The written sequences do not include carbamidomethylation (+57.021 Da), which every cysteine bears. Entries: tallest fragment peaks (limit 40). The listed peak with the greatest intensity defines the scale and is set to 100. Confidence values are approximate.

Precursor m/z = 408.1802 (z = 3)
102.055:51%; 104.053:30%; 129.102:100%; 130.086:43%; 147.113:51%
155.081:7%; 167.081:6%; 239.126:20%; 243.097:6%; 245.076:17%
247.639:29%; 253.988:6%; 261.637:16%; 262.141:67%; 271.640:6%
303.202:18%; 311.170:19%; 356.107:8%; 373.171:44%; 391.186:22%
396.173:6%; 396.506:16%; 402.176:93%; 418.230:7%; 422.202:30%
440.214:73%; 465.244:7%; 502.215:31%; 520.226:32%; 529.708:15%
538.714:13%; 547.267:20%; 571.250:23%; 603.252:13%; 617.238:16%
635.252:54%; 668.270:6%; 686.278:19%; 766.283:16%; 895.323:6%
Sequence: QAKEMDEEDK
P(correct): 0.99
Runners-up: none in contention
Calculated mass: 1221.5183 Da
Intensity explained: 79%
Cleavages seen: 7 of 9
Observed mass: 1221.519 Da
Peak assignments:
y1 147.113
y2 262.141
y3 391.186
y4 520.226
y5 635.252
y6 766.283
y7 895.323
b9++ 538.714
y1-H2O 129.102
y1-NH3 130.086
y3-H2O 373.171
y4-H2O 502.215
y5-H2O 617.238
b3-NH3 311.170
b4-NH3 440.214
b5-NH3 571.250
b6-NH3 686.278
b9-H2O++ 529.708
precursor-H2O+++ 402.176
DE internal 245.076
imm(E) 102.055
imm(M) 104.053

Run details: This one is from Homo sapiens. Recorded for this sample: material: colorectal tissue, microdissected cells (FFPE); clinical group: adenoma. Digestion of the proteins employed trypsin. Spectra were acquired by HCD fragmentation.